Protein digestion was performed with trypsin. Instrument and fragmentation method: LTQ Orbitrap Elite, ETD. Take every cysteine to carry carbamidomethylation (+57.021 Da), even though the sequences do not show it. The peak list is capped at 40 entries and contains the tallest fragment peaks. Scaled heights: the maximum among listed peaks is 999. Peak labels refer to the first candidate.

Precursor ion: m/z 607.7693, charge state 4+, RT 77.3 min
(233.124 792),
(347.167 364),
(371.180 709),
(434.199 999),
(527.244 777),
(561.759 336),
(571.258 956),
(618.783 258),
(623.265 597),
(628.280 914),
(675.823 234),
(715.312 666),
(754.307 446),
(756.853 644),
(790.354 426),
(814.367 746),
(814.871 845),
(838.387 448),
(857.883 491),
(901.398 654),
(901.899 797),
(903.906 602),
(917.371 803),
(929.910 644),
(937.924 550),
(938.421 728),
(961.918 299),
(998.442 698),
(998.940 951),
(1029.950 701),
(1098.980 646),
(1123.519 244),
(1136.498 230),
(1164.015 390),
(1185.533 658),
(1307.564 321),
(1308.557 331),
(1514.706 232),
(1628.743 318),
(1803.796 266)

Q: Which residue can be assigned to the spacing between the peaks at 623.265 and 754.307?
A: That is a gap of 131.042, so it matches methionine (M) (residue mass 131.040).

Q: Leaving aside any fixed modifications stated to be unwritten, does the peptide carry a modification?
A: No reportable modification.

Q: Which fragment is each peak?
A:
c(2) 233.124
c(3) 347.167
z(3) 371.180
c(4) 434.199
z(10)(2+) 561.759
c(5) 571.258
z(11)(2+) 618.783
z(5) 623.265
c(6) 628.280
c(7) 715.312
z(6) 754.307
z(13)(2+) 756.853
z(14)(2+) 814.367
z(14)(2+)+i 814.871
c(16)(2+) 838.387
z(15)(2+) 857.883
z(16)(2+) 901.398
z(16)(2+)+i 901.899
c(17)(2+) 903.906
c(9) 917.371
z(17)(2+) 929.910
z(18)(2+) 998.442
z(18)(2+)+i 998.940
c(19)(2+) 1029.950
z(20)(2+) 1098.980
z(10)+H 1123.519
c(12) 1307.564
c(12)+i 1308.557
z(14)+H 1628.743

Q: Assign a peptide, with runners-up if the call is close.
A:
  SQNSHGSSDYINASPIMDHDPR 99%